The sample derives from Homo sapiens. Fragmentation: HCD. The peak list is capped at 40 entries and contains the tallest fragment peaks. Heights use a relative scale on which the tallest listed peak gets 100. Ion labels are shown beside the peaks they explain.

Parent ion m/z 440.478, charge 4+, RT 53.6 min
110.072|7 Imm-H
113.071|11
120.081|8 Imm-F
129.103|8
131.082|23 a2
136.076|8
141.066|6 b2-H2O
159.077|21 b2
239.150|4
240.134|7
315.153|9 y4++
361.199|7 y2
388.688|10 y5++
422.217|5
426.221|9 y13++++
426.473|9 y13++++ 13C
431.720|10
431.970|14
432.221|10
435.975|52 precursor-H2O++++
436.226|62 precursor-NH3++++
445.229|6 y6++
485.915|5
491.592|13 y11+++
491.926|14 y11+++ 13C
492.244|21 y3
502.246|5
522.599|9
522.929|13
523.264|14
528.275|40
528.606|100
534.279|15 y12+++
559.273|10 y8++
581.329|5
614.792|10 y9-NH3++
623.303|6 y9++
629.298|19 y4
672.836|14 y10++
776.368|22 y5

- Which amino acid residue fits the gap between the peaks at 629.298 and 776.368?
  The residue mass of phenylalanine (F) is 147.068, which matches the gap of 147.070.

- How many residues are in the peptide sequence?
  Residue count: 14.

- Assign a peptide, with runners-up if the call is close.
  GTQKVQNNIFHMWR
Certainty: 99%